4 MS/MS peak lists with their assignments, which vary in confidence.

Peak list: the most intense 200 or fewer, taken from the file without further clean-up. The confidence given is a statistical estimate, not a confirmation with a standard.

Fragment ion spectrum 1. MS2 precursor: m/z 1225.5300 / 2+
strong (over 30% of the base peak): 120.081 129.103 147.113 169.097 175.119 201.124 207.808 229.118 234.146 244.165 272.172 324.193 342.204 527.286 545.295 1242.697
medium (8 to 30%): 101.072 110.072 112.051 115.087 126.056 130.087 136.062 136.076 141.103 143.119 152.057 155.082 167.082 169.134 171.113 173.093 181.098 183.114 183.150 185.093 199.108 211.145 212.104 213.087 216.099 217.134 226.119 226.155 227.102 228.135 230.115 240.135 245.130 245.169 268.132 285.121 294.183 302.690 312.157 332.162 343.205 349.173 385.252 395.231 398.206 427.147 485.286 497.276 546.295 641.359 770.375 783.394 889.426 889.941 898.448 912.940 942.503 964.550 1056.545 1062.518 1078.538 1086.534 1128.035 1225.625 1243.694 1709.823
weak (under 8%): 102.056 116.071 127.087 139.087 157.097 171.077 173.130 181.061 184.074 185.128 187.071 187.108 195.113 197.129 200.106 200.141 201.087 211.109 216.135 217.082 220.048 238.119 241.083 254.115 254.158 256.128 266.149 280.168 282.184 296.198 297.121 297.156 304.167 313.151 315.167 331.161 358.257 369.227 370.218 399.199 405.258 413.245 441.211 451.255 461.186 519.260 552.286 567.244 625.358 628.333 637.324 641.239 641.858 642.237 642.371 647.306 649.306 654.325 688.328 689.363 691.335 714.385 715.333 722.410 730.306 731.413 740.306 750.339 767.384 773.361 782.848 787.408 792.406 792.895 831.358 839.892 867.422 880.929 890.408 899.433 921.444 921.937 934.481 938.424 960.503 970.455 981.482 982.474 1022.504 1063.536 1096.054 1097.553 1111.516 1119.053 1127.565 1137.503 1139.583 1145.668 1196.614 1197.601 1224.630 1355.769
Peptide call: EVLAPFSM(+15.99)S(+79.97)HTNGRTT(+79.97)PVDSK
Estimated probability: 0.35
Also possible: EVLAPFSM(+15.99)SHT(+79.97)NGRTT(+79.97)PVDSK, 0.30; EVLAPFS(+79.97)M(+15.99)SHTNGRTT(+79.97)PVDSK, 0.10; EVLAPFSM(+15.99)S(+79.97)HTNGRT(+79.97)TPVDSK, 0.05; something else, 0.20
The peaks do not settle the modification site.
Annotation, assuming the first: 545.30 (y5); 229.12 (b2); 129.10 (y1-H2O); 324.19 (b3-H2O); 201.12 (a2); 342.20 (b3); 120.08 (Imm-F); 234.15 (y2); 147.11 (y1); 527.29 (y5-H2O); 349.17 (y3); 312.16 (int. PVD); 546.30 (y5 M+1); 130.09 (y1-NH3); 110.07 (Imm-H); 1056.55 (y10-H3PO4); 332.16 (int. PFS); 942.50 (y9-H3PO4); 343.21 (b3 M+1); 395.23 (b4-H2O); 331.16 (y3-H2O); 413.25 (b4); 102.06 (a1); 1137.50 (y10-NH3); 211.11 (b2-H2O); 216.14 (y2-H2O); 628.33 (y6-H3PO4); 282.18 (int. LAP)

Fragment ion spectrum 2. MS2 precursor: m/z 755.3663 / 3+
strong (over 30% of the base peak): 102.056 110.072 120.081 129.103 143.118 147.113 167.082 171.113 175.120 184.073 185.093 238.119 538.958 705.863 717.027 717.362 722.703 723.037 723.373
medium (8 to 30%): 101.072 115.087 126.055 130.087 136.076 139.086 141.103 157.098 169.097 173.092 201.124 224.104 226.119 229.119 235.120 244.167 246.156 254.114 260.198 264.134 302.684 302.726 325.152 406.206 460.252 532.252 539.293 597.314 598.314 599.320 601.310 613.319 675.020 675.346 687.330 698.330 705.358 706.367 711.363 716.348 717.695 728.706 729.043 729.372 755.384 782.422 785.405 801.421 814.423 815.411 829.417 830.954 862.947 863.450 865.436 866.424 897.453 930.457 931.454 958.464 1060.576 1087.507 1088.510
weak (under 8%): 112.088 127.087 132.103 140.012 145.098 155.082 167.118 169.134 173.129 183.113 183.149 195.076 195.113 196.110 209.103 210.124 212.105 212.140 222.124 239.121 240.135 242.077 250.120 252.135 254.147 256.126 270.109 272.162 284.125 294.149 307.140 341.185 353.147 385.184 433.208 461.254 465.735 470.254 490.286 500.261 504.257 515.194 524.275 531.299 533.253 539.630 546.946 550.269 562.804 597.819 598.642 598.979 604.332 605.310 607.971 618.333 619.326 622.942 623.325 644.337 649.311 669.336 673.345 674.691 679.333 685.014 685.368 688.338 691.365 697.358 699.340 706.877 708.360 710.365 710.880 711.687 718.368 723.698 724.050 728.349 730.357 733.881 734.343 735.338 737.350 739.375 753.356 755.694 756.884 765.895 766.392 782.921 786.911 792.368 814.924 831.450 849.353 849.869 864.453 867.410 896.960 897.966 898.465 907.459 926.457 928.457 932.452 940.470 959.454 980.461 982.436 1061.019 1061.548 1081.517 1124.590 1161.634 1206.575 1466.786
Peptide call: VATTS(+79.97)PPPHATPVLQHQQM(+15.99)K
Estimated probability: 0.90
Also possible: VATT(+79.97)SPPPHATPVLQHQQM(+15.99)K, 0.05
The peaks do not settle the modification site.
Annotation, assuming the first: 723.04 (precursor-H3PO4(3+) M+1); 110.07 (Imm-H); 171.11 (b2); 722.70 (precursor-H3PO4(3+)); 143.12 (a2); 129.10 (y1-H2O); 723.37 (precursor-H3PO4(3+) M+2); 147.11 (y1); 130.09 (y1-NH3); 101.07 (Imm-Q); 814.42 (y14(2+)); 244.17 (a3); 687.33 (y5); 863.45 (y15(2+) M+1); 532.25 (y4-H2O); 716.35 (b14-H2O(2+)); 782.42 (y14-CH4SO(2+)); 862.95 (y15(2+)); 897.45 (y16-H3PO4(2+)); 830.95 (y15-CH4SO(2+)); 613.32 (y10(2+)); 601.31 (int. PPPHAT); 272.16 (b3); 831.45 (y15-CH4SO(2+) M+1); 765.90 (y13(2+)); 1124.59 (y9); 504.26 (int. PPHAT); 688.34 (y5 M+1); 533.25 (y4-H2O M+1); 254.15 (b3-H2O); 1161.63 (y10-CH4SO); 500.26 (int. PPPHA); 623.33 (y5-CH4SO); 1466.79 (y13-CH4SO); 550.27 (y4); 782.92 (y14-CH4SO(2+) M+1); 814.92 (y14(2+) M+1); 562.80 (y9(2+)); 928.46 (y7); 766.39 (y13(2+) M+1); 708.36 (y12-H2O(2+)); 294.15 (y2)

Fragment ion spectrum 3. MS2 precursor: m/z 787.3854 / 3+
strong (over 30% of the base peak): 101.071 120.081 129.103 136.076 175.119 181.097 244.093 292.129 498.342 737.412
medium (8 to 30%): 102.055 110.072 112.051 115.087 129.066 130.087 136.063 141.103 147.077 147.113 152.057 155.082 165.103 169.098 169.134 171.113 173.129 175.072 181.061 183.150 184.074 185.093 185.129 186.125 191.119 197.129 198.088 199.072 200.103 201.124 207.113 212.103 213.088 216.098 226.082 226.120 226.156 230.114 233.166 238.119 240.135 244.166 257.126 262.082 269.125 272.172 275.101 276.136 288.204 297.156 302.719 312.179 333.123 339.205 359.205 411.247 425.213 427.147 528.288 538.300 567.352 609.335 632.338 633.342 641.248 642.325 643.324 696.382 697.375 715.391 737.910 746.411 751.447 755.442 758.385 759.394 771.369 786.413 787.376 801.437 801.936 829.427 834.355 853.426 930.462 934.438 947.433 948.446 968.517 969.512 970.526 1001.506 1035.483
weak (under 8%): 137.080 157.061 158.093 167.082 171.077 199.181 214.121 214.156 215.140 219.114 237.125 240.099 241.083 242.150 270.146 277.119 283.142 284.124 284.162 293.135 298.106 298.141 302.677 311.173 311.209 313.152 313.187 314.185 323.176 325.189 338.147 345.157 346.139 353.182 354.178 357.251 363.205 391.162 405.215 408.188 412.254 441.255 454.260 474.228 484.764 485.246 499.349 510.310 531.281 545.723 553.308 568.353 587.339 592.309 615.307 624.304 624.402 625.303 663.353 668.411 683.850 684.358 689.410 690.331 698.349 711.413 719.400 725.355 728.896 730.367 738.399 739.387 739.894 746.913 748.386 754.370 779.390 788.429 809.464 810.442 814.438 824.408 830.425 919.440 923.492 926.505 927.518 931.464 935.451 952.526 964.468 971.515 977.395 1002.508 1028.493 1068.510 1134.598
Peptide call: KSSIVS(+79.97)ITTVTQTYEPADSPR
Estimated probability: 0.25
Also possible: KSS(+79.97)IVSITTVTQTYEPADSPR, 0.20; KSSIVSITTVT(+79.97)QTYEPADSPR, 0.10; KSSIVSIT(+79.97)TVTQTYEPADSPR, 0.10; something else, 0.35
The peaks do not settle the modification site.
Annotation, assuming the first: 136.08 (Imm-Y); 175.12 (y1); 101.07 (Imm-Q); 642.33 (y6); 359.21 (y3); 272.17 (y2); 643.32 (y6 M+1); 102.06 (Imm-E); 771.37 (y7); 934.44 (y8); 1035.48 (y9); 746.41 (b14-H3PO4(2+)); 474.23 (y4); 158.09 (y1-NH3); 137.08 (Imm-Y M+1); 624.30 (y6-H2O); 313.15 (y6-NH3(2+)); 746.91 (b14-H3PO4(2+) M+1); 663.35 (b12(2+)); 625.30 (y6-H2O M+1)

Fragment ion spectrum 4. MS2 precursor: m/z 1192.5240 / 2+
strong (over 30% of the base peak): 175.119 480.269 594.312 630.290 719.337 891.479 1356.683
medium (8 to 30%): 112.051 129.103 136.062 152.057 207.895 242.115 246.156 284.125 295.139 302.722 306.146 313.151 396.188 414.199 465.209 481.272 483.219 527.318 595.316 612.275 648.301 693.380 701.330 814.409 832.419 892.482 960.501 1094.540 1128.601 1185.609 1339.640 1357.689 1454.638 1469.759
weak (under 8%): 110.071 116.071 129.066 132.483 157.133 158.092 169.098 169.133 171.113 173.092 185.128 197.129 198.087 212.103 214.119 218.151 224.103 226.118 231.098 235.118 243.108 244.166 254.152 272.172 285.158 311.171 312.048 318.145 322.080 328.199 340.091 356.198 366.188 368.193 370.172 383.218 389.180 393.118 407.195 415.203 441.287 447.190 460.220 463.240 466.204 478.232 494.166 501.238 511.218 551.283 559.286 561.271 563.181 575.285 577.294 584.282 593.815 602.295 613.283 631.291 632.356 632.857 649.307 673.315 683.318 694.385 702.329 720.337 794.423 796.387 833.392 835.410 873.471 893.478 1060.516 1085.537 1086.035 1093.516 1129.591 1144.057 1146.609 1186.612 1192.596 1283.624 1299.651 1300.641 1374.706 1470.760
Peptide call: S(+79.97)ATATSFAIGNGPAS(+79.97)PTVNPHAR
Estimated probability: 0.90
Also possible: SAT(+79.97)ATSFAIGNGPAS(+79.97)PTVNPHAR, 0.10
The peaks do not settle the modification site.
Annotation, assuming the first: 480.27 (y4); 594.31 (y5); 891.48 (y8); 175.12 (y1); 719.34 (b8-H3PO4); 1356.68 (y14-H3PO4); 892.48 (y8 M+1); 246.16 (y2); 1185.61 (y12-H3PO4); 1128.60 (y11-H3PO4); 481.27 (y4 M+1); 1357.69 (y14-H3PO4 M+1); 595.32 (y5 M+1); 693.38 (y6); 1469.76 (y15-H3PO4); 414.20 (b5-H3PO4); 313.15 (b4-H3PO4); 960.50 (y9-H3PO4); 648.30 (b7-H3PO4); 242.12 (b3-H3PO4); 832.42 (b9-H3PO4); 306.15 (int. SFA); 1186.61 (y12-H3PO4 M+1); 407.20 (int. ATSF); 340.09 (b3); 185.13 (int. AI); 720.34 (b8-H3PO4 M+1); 285.16 (int. IGN); 1299.65 (y13-H3PO4); 311.17 (int. VNP); 393.12 (b4-H2O); 1470.76 (y15-H3PO4 M+1); 694.39 (y6 M+1); 157.13 (int. AI-CO); 322.08 (b3-H2O); 169.10 (int. PA); 893.48 (y8 M+2); 214.12 (int. VN); 494.17 (b5-H2O); 794.42 (y7); 226.12 (int. GPA); 212.10 (int. NP); 173.09 (int. AT); 1060.52 (b12-H3PO4); 463.24 (y4-NH3); 171.11 (int. IG); 415.20 (b5-H3PO4 M+1); 235.12 (int. PH); 366.19 (y3-NH3); 649.31 (b7-H3PO4 M+1); 158.09 (y1-NH3); 110.07 (Imm-H); 873.47 (y8-H2O); 383.22 (y3)

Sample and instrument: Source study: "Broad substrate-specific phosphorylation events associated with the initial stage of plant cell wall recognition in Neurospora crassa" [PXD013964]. The sample derives from Neurospora crassa. The study asks how Neurospora crassa changes protein phosphorylation in the first minutes after sensing plant cell wall-related sugars. Sucrose-grown wild-type mycelium was starved briefly, then shifted for 2 min to D-galacturonic acid plus L-rhamnose, D-glucose, D-xylose, cellobiose or glucomannodextrins, or kept for 1 h without carbon, with 4 biological replicates. Global proteome and IMAC-enriched phosphoproteome were measured label-free. The proteins underwent trypsin digestion. Instrument for these spectra: Q Exactive.